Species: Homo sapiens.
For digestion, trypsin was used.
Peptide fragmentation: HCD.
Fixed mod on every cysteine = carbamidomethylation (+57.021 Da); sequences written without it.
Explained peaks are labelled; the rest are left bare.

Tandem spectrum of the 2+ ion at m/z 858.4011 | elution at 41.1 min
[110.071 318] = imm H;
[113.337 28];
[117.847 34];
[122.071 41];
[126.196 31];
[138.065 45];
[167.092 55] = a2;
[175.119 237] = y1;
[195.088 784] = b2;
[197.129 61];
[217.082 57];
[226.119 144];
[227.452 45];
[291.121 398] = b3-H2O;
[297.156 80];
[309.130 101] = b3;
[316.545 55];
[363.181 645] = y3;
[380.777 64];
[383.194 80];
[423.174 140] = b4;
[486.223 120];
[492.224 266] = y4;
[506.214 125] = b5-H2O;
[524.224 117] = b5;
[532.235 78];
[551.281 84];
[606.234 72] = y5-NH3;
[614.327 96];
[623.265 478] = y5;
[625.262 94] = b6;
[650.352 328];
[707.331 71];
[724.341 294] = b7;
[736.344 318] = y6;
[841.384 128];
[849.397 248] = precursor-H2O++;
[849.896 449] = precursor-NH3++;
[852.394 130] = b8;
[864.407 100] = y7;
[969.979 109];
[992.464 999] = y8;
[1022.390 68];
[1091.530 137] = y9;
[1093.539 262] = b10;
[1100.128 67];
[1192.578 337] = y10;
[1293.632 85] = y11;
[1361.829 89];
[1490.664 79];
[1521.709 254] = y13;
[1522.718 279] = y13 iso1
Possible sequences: {"HGNNTTVQQIMEGMR": "firm, 99%"}
PTMs: none; Formula: C68H114N24O24S2; Source protein: Krev interaction trapped protein 1 (KRIT1, O00522); Protein positions: 438-452; Neutral mass: 1714.788 Da; Residues whose order the peaks leave open: H1-G2, G13-M14